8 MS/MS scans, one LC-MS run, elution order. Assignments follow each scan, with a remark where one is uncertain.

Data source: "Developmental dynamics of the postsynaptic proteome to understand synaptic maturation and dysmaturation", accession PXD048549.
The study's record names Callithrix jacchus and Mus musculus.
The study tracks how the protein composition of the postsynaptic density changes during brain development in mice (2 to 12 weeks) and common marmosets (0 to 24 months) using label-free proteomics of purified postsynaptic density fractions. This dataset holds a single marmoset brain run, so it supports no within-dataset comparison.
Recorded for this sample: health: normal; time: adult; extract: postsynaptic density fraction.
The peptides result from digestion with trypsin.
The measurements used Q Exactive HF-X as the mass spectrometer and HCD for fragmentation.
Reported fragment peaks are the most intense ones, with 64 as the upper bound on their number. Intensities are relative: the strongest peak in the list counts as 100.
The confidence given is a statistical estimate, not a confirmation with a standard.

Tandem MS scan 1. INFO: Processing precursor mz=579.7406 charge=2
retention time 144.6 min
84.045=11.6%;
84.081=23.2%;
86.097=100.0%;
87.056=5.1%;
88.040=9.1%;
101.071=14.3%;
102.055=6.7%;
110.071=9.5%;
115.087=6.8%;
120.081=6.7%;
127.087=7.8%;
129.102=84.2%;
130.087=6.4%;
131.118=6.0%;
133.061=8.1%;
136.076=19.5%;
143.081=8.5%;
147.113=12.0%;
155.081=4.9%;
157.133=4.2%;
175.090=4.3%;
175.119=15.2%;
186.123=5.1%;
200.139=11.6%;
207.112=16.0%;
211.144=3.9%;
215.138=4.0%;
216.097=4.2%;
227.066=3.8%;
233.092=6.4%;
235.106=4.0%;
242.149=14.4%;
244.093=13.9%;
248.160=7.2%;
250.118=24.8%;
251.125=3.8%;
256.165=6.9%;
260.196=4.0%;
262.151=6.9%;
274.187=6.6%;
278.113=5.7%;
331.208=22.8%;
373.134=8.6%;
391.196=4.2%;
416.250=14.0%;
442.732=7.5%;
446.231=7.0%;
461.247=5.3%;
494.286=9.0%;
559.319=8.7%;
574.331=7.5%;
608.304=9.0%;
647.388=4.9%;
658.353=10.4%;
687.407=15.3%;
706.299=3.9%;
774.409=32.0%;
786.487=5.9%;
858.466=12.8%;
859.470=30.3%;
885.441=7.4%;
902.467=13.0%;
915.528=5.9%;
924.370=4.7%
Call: SFSMDSDDVR (confidence 0.90)
PTMs: none
Share of listed intensity explained: 9%
Order not fixed by the main ion series: S1-F2, S3-M4, D5-D8
Fragment matches:
84.045=11.6% = unknown;
84.081=23.2% = unknown;
86.097=100.0% = unknown;
87.056=5.1% = unknown;
88.040=9.1% = immonium D;
101.071=14.3% = unknown;
102.055=6.7% = unknown;
110.071=9.5% = unknown;
115.087=6.8% = unknown;
120.081=6.7% = immonium F;
127.087=7.8% = unknown;
129.102=84.2% = unknown;
130.087=6.4% = unknown;
131.118=6.0% = unknown;
133.061=8.1% = unknown;
136.076=19.5% = unknown;
143.081=8.5% = unknown;
147.113=12.0% = unknown;
155.081=4.9% = unknown;
157.133=4.2% = unknown;
175.090=4.3% = unknown;
175.119=15.2% = y1;
186.123=5.1% = unknown;
200.139=11.6% = unknown;
207.112=16.0% = a2;
211.144=3.9% = unknown;
215.138=4.0% = unknown;
216.097=4.2% = unknown;
227.066=3.8% = unknown;
233.092=6.4% = unknown;
235.106=4.0% = b2;
242.149=14.4% = unknown;
244.093=13.9% = unknown;
248.160=7.2% = unknown;
250.118=24.8% = unknown;
251.125=3.8% = unknown;
256.165=6.9% = unknown;
260.196=4.0% = unknown;
262.151=6.9% = unknown;
274.187=6.6% = y2;
278.113=5.7% = unknown;
331.208=22.8% = unknown;
373.134=8.6% = unknown;
391.196=4.2% = unknown;
416.250=14.0% = unknown;
442.732=7.5% = unknown;
446.231=7.0% = unknown;
461.247=5.3% = unknown;
494.286=9.0% = unknown;
559.319=8.7% = unknown;
574.331=7.5% = unknown;
608.304=9.0% = unknown;
647.388=4.9% = unknown;
658.353=10.4% = unknown;
687.407=15.3% = unknown;
706.299=3.9% = y6;
774.409=32.0% = unknown;
786.487=5.9% = unknown;
858.466=12.8% = unknown;
859.470=30.3% = unknown;
885.441=7.4% = unknown;
902.467=13.0% = unknown;
915.528=5.9% = unknown;
924.370=4.7% = y8
Likely co-fragmented peptide: AAIQSQLDGVR, 2+, precursor 579.32. Ions: b2 143.081, b3 256.165, y3 331.208, y5 559.319, y7 774.409, y8 902.467

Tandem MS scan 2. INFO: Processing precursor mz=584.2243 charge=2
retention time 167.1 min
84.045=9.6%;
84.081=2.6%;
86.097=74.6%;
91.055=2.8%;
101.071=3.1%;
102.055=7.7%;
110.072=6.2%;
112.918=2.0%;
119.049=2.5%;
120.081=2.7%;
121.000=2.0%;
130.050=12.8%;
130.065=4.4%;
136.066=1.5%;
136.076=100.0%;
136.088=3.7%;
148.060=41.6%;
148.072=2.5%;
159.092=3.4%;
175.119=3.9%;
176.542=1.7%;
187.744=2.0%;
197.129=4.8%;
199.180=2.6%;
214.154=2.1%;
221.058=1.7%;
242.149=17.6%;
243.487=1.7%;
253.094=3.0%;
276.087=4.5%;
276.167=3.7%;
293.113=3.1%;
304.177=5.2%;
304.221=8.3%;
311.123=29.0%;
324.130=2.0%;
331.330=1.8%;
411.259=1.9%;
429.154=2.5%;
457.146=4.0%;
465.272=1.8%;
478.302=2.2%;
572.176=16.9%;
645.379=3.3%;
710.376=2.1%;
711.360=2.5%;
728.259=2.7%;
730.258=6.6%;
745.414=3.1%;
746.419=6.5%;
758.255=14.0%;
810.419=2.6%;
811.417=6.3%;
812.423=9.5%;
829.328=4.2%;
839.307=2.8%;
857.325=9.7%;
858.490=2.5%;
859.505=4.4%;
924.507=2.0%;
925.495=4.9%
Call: SC(cm)AHDWVYE (confidence 0.98)
PTMs: carboxymethylation on C2
Share of listed intensity explained: 56%
Order not fixed by the main ion series: S1-H4
Fragment matches:
84.045=9.6% = immonium E-18;
84.081=2.6% = unknown;
86.097=74.6% = unknown;
91.055=2.8% = unknown;
101.071=3.1% = unknown;
102.055=7.7% = immonium E;
110.072=6.2% = immonium H;
112.918=2.0% = unknown;
119.049=2.5% = unknown;
120.081=2.7% = unknown;
121.000=2.0% = unknown;
130.050=12.8% = y1-18;
130.065=4.4% = unknown;
136.066=1.5% = unknown;
136.076=100.0% = immonium Y;
136.088=3.7% = unknown;
148.060=41.6% = y1;
148.072=2.5% = unknown;
159.092=3.4% = immonium W;
175.119=3.9% = unknown;
176.542=1.7% = unknown;
187.744=2.0% = unknown;
197.129=4.8% = unknown;
199.180=2.6% = unknown;
214.154=2.1% = unknown;
221.058=1.7% = a2;
242.149=17.6% = unknown;
243.487=1.7% = unknown;
253.094=3.0% = int(HD);
276.087=4.5% = unknown;
276.167=3.7% = unknown;
293.113=3.1% = y2-18;
304.177=5.2% = unknown;
304.221=8.3% = unknown;
311.123=29.0% = y2;
324.130=2.0% = int(AHD);
331.330=1.8% = unknown;
411.259=1.9% = unknown;
429.154=2.5% = a4;
457.146=4.0% = b4;
465.272=1.8% = unknown;
478.302=2.2% = unknown;
572.176=16.9% = b5;
645.379=3.3% = unknown;
710.376=2.1% = unknown;
711.360=2.5% = unknown;
728.259=2.7% = unknown;
730.258=6.6% = a6;
745.414=3.1% = unknown;
746.419=6.5% = unknown;
758.255=14.0% = b6;
810.419=2.6% = unknown;
811.417=6.3% = unknown;
812.423=9.5% = unknown;
829.328=4.2% = a7;
839.307=2.8% = b7-18;
857.325=9.7% = b7;
858.490=2.5% = unknown;
859.505=4.4% = unknown;
924.507=2.0% = unknown;
925.495=4.9% = unknown

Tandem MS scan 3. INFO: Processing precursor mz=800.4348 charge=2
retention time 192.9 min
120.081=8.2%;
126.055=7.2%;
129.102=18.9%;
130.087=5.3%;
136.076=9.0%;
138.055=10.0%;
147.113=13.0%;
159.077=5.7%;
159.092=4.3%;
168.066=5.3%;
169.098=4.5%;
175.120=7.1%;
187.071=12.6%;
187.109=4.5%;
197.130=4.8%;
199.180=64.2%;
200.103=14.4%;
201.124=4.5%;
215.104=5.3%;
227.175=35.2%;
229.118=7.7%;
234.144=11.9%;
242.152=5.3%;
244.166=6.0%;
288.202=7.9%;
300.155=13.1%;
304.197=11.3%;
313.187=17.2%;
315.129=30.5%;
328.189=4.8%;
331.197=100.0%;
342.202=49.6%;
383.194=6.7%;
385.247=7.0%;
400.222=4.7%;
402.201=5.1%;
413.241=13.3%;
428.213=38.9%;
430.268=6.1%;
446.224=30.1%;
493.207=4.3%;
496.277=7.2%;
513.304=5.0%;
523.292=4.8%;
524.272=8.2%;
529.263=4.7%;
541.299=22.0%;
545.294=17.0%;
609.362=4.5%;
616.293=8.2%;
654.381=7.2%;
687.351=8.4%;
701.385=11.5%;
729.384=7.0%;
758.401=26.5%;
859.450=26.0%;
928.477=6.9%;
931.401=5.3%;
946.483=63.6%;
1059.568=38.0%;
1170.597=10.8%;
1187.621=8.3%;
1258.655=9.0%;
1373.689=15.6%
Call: LLDAQLSTGGVVDPSK (confidence 0.99)
PTMs: none
Share of listed intensity explained: 84%
Order not fixed by the main ion series: G10-V11
Fragment matches:
120.081=8.2% = unknown;
126.055=7.2% = unknown;
129.102=18.9% = y1-18;
130.087=5.3% = y1-17;
136.076=9.0% = unknown;
138.055=10.0% = unknown;
147.113=13.0% = y1;
159.077=5.7% = int(TG);
159.092=4.3% = unknown;
168.066=5.3% = unknown;
169.098=4.5% = unknown;
175.120=7.1% = unknown;
187.071=12.6% = int(DA);
187.109=4.5% = int(VD-28);
197.130=4.8% = unknown;
199.180=64.2% = a2;
200.103=14.4% = int(AQ);
201.124=4.5% = int(LS);
215.104=5.3% = int(VD);
227.175=35.2% = b2;
229.118=7.7% = int(LD);
234.144=11.9% = y2;
242.152=5.3% = int(QL);
244.166=6.0% = unknown;
288.202=7.9% = unknown;
300.155=13.1% = int(LDA);
304.197=11.3% = unknown;
313.187=17.2% = y3-18;
315.129=30.5% = int(DAQ);
328.189=4.8% = unknown;
331.197=100.0% = y3;
342.202=49.6% = b3;
383.194=6.7% = unknown;
385.247=7.0% = a4;
400.222=4.7% = int(AQLS);
402.201=5.1% = unknown;
413.241=13.3% = b4;
428.213=38.9% = y4-18;
430.268=6.1% = unknown;
446.224=30.1% = y4;
493.207=4.3% = unknown;
496.277=7.2% = unknown;
513.304=5.0% = a5;
523.292=4.8% = b5-18;
524.272=8.2% = b5-17;
529.263=4.7% = unknown;
541.299=22.0% = b5;
545.294=17.0% = y5;
609.362=4.5% = unknown;
616.293=8.2% = unknown;
654.381=7.2% = b6;
687.351=8.4% = y14^2+;
701.385=11.5% = y7;
729.384=7.0% = unknown;
758.401=26.5% = y8;
859.450=26.0% = y9;
928.477=6.9% = y10-18;
931.401=5.3% = unknown;
946.483=63.6% = y10;
1059.568=38.0% = y11;
1170.597=10.8% = y12-17;
1187.621=8.3% = y12;
1258.655=9.0% = y13;
1373.689=15.6% = y14

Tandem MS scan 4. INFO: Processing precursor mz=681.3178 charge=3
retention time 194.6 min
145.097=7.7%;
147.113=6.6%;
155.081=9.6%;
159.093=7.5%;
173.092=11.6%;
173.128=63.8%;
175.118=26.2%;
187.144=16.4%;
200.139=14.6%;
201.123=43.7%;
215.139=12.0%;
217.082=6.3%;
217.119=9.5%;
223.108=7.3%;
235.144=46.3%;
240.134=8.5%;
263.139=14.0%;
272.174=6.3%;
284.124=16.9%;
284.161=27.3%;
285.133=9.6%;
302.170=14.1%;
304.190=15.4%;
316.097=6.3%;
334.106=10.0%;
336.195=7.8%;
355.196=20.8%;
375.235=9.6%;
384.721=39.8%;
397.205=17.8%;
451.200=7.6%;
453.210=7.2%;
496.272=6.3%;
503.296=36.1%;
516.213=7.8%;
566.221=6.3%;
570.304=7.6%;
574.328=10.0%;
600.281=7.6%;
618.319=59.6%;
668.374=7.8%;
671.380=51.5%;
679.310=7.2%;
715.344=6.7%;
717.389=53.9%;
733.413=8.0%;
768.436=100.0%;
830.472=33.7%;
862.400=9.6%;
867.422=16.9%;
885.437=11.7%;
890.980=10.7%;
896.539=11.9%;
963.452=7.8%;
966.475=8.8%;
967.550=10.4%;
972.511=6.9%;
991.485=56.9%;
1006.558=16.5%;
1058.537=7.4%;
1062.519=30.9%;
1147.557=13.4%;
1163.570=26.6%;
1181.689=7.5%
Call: ISGAEGTKLDDEFLDM(ox)ER (confidence 0.90)
PTMs: oxidation on M16
Share of listed intensity explained: 15%
Order not fixed by the main ion series: I1-S2, G3-D10, D11-F13, M16-E17
Fragment matches:
145.097=7.7% = unknown;
147.113=6.6% = unknown;
155.081=9.6% = unknown;
159.093=7.5% = unknown;
173.092=11.6% = unknown;
173.128=63.8% = a2;
175.118=26.2% = y1;
187.144=16.4% = unknown;
200.139=14.6% = unknown;
201.123=43.7% = b2;
215.139=12.0% = unknown;
217.082=6.3% = unknown;
217.119=9.5% = unknown;
223.108=7.3% = unknown;
235.144=46.3% = unknown;
240.134=8.5% = b3-18;
263.139=14.0% = unknown;
272.174=6.3% = unknown;
284.124=16.9% = unknown;
284.161=27.3% = unknown;
285.133=9.6% = unknown;
302.170=14.1% = unknown;
304.190=15.4% = unknown;
316.097=6.3% = unknown;
334.106=10.0% = unknown;
336.195=7.8% = unknown;
355.196=20.8% = unknown;
375.235=9.6% = unknown;
384.721=39.8% = unknown;
397.205=17.8% = unknown;
451.200=7.6% = y3;
453.210=7.2% = unknown;
496.272=6.3% = unknown;
503.296=36.1% = unknown;
516.213=7.8% = unknown;
566.221=6.3% = y4;
570.304=7.6% = unknown;
574.328=10.0% = unknown;
600.281=7.6% = b12-17^2+;
618.319=59.6% = unknown;
668.374=7.8% = unknown;
671.380=51.5% = unknown;
679.310=7.2% = y5;
715.344=6.7% = unknown;
717.389=53.9% = unknown;
733.413=8.0% = unknown;
768.436=100.0% = unknown;
830.472=33.7% = unknown;
862.400=9.6% = unknown;
867.422=16.9% = unknown;
885.437=11.7% = unknown;
890.980=10.7% = unknown;
896.539=11.9% = unknown;
963.452=7.8% = unknown;
966.475=8.8% = unknown;
967.550=10.4% = unknown;
972.511=6.9% = b10;
991.485=56.9% = unknown;
1006.558=16.5% = unknown;
1058.537=7.4% = unknown;
1062.519=30.9% = unknown;
1147.557=13.4% = unknown;
1163.570=26.6% = unknown;
1181.689=7.5% = unknown
Likely co-fragmented peptide: VYSEVHFTLAKPPSVVNR, 3+, precursor 681.70. Ions: b2 263.139, y5 574.328, y6 671.380, b6 715.344, y7 768.436, b8 963.452

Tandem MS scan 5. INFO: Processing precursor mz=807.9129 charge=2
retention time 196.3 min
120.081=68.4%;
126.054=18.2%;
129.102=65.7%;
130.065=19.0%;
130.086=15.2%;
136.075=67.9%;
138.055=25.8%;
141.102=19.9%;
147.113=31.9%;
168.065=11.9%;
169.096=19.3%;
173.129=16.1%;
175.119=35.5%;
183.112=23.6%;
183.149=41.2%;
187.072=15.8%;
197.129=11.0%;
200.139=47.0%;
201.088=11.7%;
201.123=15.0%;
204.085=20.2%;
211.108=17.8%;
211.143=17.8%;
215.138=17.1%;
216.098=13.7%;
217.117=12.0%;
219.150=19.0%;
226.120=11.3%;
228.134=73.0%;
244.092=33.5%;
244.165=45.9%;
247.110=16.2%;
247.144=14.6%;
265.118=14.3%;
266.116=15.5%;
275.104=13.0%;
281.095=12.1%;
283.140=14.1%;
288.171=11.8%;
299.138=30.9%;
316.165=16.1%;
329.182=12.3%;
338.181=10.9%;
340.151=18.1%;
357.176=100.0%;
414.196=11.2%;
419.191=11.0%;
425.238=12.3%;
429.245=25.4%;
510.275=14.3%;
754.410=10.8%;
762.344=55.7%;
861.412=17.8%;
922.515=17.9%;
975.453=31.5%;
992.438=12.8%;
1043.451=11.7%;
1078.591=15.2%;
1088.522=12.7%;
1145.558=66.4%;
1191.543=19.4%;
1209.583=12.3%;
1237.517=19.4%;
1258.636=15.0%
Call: LNEIGLNVSMDGQPK (confidence 0.99)
PTMs: none
Share of listed intensity explained: 43%
Order not fixed by the main ion series: L1-N2, G5-L6, S9-D11, G12-Q13
Fragment matches:
120.081=68.4% = unknown;
126.054=18.2% = unknown;
129.102=65.7% = y1-18;
130.065=19.0% = unknown;
130.086=15.2% = y1-17;
136.075=67.9% = unknown;
138.055=25.8% = unknown;
141.102=19.9% = unknown;
147.113=31.9% = y1;
168.065=11.9% = unknown;
169.096=19.3% = unknown;
173.129=16.1% = unknown;
175.119=35.5% = unknown;
183.112=23.6% = unknown;
183.149=41.2% = unknown;
187.072=15.8% = unknown;
197.129=11.0% = unknown;
200.139=47.0% = a2;
201.088=11.7% = unknown;
201.123=15.0% = unknown;
204.085=20.2% = unknown;
211.108=17.8% = b2-17;
211.143=17.8% = unknown;
215.138=17.1% = unknown;
216.098=13.7% = unknown;
217.117=12.0% = unknown;
219.150=19.0% = unknown;
226.120=11.3% = unknown;
228.134=73.0% = b2;
244.092=33.5% = unknown;
244.165=45.9% = y2;
247.110=16.2% = unknown;
247.144=14.6% = unknown;
265.118=14.3% = unknown;
266.116=15.5% = unknown;
275.104=13.0% = unknown;
281.095=12.1% = unknown;
283.140=14.1% = int(GQP);
288.171=11.8% = unknown;
299.138=30.9% = unknown;
316.165=16.1% = unknown;
329.182=12.3% = a3;
338.181=10.9% = unknown;
340.151=18.1% = b3-17;
357.176=100.0% = b3;
414.196=11.2% = int(NEIG);
419.191=11.0% = unknown;
425.238=12.3% = unknown;
429.245=25.4% = y4;
510.275=14.3% = unknown;
754.410=10.8% = b7;
762.344=55.7% = y7;
861.412=17.8% = y8;
922.515=17.9% = unknown;
975.453=31.5% = y9;
992.438=12.8% = unknown;
1043.451=11.7% = unknown;
1078.591=15.2% = unknown;
1088.522=12.7% = unknown;
1145.558=66.4% = y11;
1191.543=19.4% = unknown;
1209.583=12.3% = unknown;
1237.517=19.4% = unknown;
1258.636=15.0% = y12

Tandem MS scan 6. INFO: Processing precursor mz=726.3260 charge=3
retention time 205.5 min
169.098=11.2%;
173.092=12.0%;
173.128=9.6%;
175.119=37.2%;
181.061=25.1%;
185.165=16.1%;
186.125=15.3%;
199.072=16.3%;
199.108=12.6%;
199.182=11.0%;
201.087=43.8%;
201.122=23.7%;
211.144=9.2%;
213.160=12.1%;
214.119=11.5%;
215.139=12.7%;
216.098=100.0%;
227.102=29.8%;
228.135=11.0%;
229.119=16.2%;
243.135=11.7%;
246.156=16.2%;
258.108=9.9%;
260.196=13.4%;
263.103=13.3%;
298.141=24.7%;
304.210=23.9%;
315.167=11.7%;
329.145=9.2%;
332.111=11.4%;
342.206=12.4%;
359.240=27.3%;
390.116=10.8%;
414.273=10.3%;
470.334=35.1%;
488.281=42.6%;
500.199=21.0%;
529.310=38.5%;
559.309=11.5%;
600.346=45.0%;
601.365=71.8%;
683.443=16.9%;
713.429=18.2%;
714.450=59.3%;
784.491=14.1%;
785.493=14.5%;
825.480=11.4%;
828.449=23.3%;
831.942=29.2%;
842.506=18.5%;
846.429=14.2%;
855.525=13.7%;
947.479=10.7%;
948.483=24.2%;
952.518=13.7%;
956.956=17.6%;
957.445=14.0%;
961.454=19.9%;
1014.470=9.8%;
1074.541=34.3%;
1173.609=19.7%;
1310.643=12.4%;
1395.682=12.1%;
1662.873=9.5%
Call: EHINLGC(cm)DM(ox)DFDIAGPSIR (confidence 0.90)
PTMs: carboxymethylation on C7 and oxidation on M9
Share of listed intensity explained: 11%
Order not fixed by the main ion series: E1-D12, G15-I18
Fragment matches:
169.098=11.2% = unknown;
173.092=12.0% = unknown;
173.128=9.6% = unknown;
175.119=37.2% = y1;
181.061=25.1% = unknown;
185.165=16.1% = unknown;
186.125=15.3% = unknown;
199.072=16.3% = unknown;
199.108=12.6% = unknown;
199.182=11.0% = unknown;
201.087=43.8% = unknown;
201.122=23.7% = unknown;
211.144=9.2% = unknown;
213.160=12.1% = unknown;
214.119=11.5% = unknown;
215.139=12.7% = unknown;
216.098=100.0% = unknown;
227.102=29.8% = unknown;
228.135=11.0% = y4-17^2+;
229.119=16.2% = unknown;
243.135=11.7% = unknown;
246.156=16.2% = unknown;
258.108=9.9% = unknown;
260.196=13.4% = unknown;
263.103=13.3% = unknown;
298.141=24.7% = unknown;
304.210=23.9% = unknown;
315.167=11.7% = unknown;
329.145=9.2% = unknown;
332.111=11.4% = unknown;
342.206=12.4% = unknown;
359.240=27.3% = unknown;
390.116=10.8% = unknown;
414.273=10.3% = unknown;
470.334=35.1% = unknown;
488.281=42.6% = unknown;
500.199=21.0% = unknown;
529.310=38.5% = y5;
559.309=11.5% = unknown;
600.346=45.0% = y6;
601.365=71.8% = unknown;
683.443=16.9% = unknown;
713.429=18.2% = y7;
714.450=59.3% = unknown;
784.491=14.1% = unknown;
785.493=14.5% = unknown;
825.480=11.4% = unknown;
828.449=23.3% = unknown;
831.942=29.2% = unknown;
842.506=18.5% = unknown;
846.429=14.2% = unknown;
855.525=13.7% = unknown;
947.479=10.7% = unknown;
948.483=24.2% = unknown;
952.518=13.7% = unknown;
956.956=17.6% = unknown;
957.445=14.0% = unknown;
961.454=19.9% = unknown;
1014.470=9.8% = unknown;
1074.541=34.3% = unknown;
1173.609=19.7% = unknown;
1310.643=12.4% = unknown;
1395.682=12.1% = unknown;
1662.873=9.5% = unknown

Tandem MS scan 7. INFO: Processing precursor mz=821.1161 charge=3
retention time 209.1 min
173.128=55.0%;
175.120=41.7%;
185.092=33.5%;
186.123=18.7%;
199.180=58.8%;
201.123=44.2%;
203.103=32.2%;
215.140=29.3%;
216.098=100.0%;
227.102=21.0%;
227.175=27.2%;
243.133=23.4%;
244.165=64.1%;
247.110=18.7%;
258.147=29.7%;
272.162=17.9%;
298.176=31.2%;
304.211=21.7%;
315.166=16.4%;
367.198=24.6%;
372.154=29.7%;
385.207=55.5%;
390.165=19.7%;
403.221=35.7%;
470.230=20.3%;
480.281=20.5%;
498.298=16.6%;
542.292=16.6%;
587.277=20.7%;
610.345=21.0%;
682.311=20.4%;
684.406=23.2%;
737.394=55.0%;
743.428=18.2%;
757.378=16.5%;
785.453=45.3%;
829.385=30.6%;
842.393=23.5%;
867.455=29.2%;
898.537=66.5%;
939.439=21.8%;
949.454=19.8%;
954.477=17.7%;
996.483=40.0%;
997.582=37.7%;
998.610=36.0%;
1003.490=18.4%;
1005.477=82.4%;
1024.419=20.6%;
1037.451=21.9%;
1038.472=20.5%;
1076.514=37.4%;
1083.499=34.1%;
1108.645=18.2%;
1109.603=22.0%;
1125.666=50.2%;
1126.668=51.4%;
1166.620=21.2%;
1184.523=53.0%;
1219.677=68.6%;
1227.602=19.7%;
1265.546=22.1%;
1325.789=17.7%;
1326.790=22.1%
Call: SQVETDDLILKPGVVHVIDIDR (confidence 0.60)
Fragment matches:
173.128=55.0% = unknown;
175.120=41.7% = y1;
185.092=33.5% = unknown;
186.123=18.7% = unknown;
199.180=58.8% = unknown;
201.123=44.2% = unknown;
203.103=32.2% = unknown;
215.140=29.3% = unknown;
216.098=100.0% = b2;
227.102=21.0% = unknown;
227.175=27.2% = unknown;
243.133=23.4% = unknown;
244.165=64.1% = unknown;
247.110=18.7% = unknown;
258.147=29.7% = unknown;
272.162=17.9% = unknown;
298.176=31.2% = unknown;
304.211=21.7% = unknown;
315.166=16.4% = b3;
367.198=24.6% = unknown;
372.154=29.7% = unknown;
385.207=55.5% = unknown;
390.165=19.7% = unknown;
403.221=35.7% = unknown;
470.230=20.3% = unknown;
480.281=20.5% = unknown;
498.298=16.6% = unknown;
542.292=16.6% = unknown;
587.277=20.7% = unknown;
610.345=21.0% = y11^2+;
682.311=20.4% = unknown;
684.406=23.2% = unknown;
737.394=55.0% = unknown;
743.428=18.2% = unknown;
757.378=16.5% = unknown;
785.453=45.3% = unknown;
829.385=30.6% = unknown;
842.393=23.5% = unknown;
867.455=29.2% = y7;
898.537=66.5% = unknown;
939.439=21.8% = unknown;
949.454=19.8% = unknown;
954.477=17.7% = unknown;
996.483=40.0% = unknown;
997.582=37.7% = unknown;
998.610=36.0% = unknown;
1003.490=18.4% = unknown;
1005.477=82.4% = unknown;
1024.419=20.6% = unknown;
1037.451=21.9% = unknown;
1038.472=20.5% = unknown;
1076.514=37.4% = unknown;
1083.499=34.1% = unknown;
1108.645=18.2% = unknown;
1109.603=22.0% = unknown;
1125.666=50.2% = unknown;
1126.668=51.4% = unknown;
1166.620=21.2% = unknown;
1184.523=53.0% = unknown;
1219.677=68.6% = y11;
1227.602=19.7% = unknown;
1265.546=22.1% = unknown;
1325.789=17.7% = unknown;
1326.790=22.1% = unknown
Likely co-fragmented peptide: TTLSIQVLTAQQLPK, 2+, precursor 820.99. Ions: b2 203.103, y2 244.165, b4 403.221, y6 684.406, b7 743.428, y7 785.453, y8 898.537, y10 1125.666

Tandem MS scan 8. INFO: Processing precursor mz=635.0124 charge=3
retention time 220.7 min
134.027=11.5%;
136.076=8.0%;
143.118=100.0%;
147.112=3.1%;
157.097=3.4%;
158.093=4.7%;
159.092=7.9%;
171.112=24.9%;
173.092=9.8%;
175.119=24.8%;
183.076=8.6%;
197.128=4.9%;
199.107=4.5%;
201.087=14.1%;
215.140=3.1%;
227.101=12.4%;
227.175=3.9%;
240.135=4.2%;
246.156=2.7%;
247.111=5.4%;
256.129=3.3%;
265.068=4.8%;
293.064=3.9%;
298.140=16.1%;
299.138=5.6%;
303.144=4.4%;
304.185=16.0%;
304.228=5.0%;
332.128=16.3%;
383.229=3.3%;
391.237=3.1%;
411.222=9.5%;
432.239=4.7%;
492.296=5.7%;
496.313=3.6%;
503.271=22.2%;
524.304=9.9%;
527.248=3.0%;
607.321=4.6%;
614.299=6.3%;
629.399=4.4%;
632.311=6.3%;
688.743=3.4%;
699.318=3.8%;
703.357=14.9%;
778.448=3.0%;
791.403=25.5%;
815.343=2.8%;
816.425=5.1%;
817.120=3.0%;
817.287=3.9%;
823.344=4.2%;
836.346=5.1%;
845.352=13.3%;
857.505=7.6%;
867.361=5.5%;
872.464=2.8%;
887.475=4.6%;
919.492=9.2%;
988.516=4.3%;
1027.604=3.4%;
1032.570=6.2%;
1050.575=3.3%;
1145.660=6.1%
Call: EAFPEAIIIKPSDIFGR (confidence 0.90)
PTMs: none
Share of listed intensity explained: 28%
Order not fixed by the main ion series: E1-A2, P4-I7, P11-S12, I14-G16
Fragment matches:
134.027=11.5% = unknown;
136.076=8.0% = unknown;
143.118=100.0% = unknown;
147.112=3.1% = unknown;
157.097=3.4% = unknown;
158.093=4.7% = y1-17;
159.092=7.9% = unknown;
171.112=24.9% = unknown;
173.092=9.8% = a2;
175.119=24.8% = y1;
183.076=8.6% = b2-18;
197.128=4.9% = unknown;
199.107=4.5% = unknown;
201.087=14.1% = b2;
215.140=3.1% = unknown;
227.101=12.4% = unknown;
227.175=3.9% = unknown;
240.135=4.2% = unknown;
246.156=2.7% = unknown;
247.111=5.4% = unknown;
256.129=3.3% = unknown;
265.068=4.8% = unknown;
293.064=3.9% = unknown;
298.140=16.1% = int(PEA);
299.138=5.6% = unknown;
303.144=4.4% = unknown;
304.185=16.0% = unknown;
304.228=5.0% = unknown;
332.128=16.3% = unknown;
383.229=3.3% = unknown;
391.237=3.1% = unknown;
411.222=9.5% = int(PEAI);
432.239=4.7% = unknown;
492.296=5.7% = y4;
496.313=3.6% = unknown;
503.271=22.2% = unknown;
524.304=9.9% = int(PEAII);
527.248=3.0% = unknown;
607.321=4.6% = y5;
614.299=6.3% = unknown;
629.399=4.4% = unknown;
632.311=6.3% = unknown;
688.743=3.4% = unknown;
699.318=3.8% = unknown;
703.357=14.9% = unknown;
778.448=3.0% = y14^2+;
791.403=25.5% = y7;
815.343=2.8% = unknown;
816.425=5.1% = unknown;
817.120=3.0% = unknown;
817.287=3.9% = unknown;
823.344=4.2% = unknown;
836.346=5.1% = unknown;
845.352=13.3% = unknown;
857.505=7.6% = unknown;
867.361=5.5% = unknown;
872.464=2.8% = unknown;
887.475=4.6% = unknown;
919.492=9.2% = y8;
988.516=4.3% = unknown;
1027.604=3.4% = unknown;
1032.570=6.2% = y9;
1050.575=3.3% = unknown;
1145.660=6.1% = y10